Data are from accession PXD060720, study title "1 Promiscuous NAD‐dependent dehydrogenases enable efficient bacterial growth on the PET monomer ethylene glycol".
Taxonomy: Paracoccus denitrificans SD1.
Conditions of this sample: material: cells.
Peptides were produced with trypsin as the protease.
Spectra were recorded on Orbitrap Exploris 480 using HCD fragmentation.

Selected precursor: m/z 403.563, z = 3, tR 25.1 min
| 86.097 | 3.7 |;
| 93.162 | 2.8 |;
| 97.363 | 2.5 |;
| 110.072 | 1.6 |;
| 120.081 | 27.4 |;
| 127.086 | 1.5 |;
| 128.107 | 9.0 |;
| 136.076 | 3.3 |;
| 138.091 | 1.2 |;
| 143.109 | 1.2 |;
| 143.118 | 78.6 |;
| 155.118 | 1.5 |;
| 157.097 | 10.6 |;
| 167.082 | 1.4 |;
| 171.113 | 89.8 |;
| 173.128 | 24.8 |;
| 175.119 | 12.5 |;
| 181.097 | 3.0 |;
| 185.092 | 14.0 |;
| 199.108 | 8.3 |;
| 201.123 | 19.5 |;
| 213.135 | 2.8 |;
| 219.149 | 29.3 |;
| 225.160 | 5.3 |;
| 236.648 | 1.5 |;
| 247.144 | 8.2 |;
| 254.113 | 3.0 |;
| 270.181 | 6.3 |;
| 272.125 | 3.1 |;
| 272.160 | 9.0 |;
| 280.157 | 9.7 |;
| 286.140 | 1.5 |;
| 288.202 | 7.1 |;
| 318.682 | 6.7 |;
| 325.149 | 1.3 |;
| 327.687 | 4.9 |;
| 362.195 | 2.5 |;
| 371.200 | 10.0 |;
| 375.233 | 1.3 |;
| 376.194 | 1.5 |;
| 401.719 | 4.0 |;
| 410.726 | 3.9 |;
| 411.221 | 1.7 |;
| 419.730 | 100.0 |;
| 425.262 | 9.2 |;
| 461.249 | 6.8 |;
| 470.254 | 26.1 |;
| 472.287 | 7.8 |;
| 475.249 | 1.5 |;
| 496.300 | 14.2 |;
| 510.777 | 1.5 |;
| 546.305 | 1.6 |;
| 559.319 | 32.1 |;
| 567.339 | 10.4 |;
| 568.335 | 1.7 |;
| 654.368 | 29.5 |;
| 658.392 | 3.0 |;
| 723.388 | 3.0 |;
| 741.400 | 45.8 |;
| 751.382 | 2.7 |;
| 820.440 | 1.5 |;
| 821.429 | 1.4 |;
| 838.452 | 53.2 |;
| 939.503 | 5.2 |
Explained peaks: 86.097 [imm L/I] | 110.072 [imm H] | 143.118 [a2] | 157.097 [internal-PS-CO] | 167.082 [internal-PS-H2O] | 171.113 [b2] | 173.128 [internal-VT-CO] | 175.119 [y1] | 181.097 [internal-TP-H2O] | 185.092 [internal-PS] | 199.108 [internal-TP] | 201.123 [internal-VT] | 213.135 [y3++] | 254.113 [internal-PSS-H2O] | 270.181 [b3] | 272.125 [internal-PSS] | 272.160 [internal-AVT] | 286.140 [internal-TPS] | 288.202 [y2] | 318.682 [y6-H2O++] | 327.687 [y6++] | 362.195 [y7-H2O++] | 371.200 [y7++] | 410.726 [y8-H2O++] | 411.221 [y8-NH3++] | 419.730 [y8++] | 425.262 [y3] | 470.254 [y9++] | 496.300 [y4] | 510.777 [y10-H2O++] | 546.305 [y11-H2O++] | 567.339 [y5] | 654.368 [y6] | 723.388 [y7-H2O] | 741.400 [y7] | 820.440 [y8-H2O] | 821.429 [y8-NH3] | 838.452 [y8] | 939.503 [y9]
Putative IDs:
1. VAVTPSSAAHLR (almost certain, 99%)
Modified residues: none | Chemical formula: C52H89N17O16 | Calculated monoisotopic mass: 1207.6673 Da | Cleavages seen: 10 of 11 | From protein: NAD(P) transhydrogenase subunit alpha (Pden_4048, A1B9C0) | Protein's organism: Paracoccus denitrificans | Order taken from the database: V1-A2
Further peaks fit a co-eluting peptide: FVSPTVR, charge 2, m/z 403.23; its peaks: 247.144 [b2] | 375.233 [y3] | 472.287 [y4] | 559.319 [y5] | 658.392 [y6]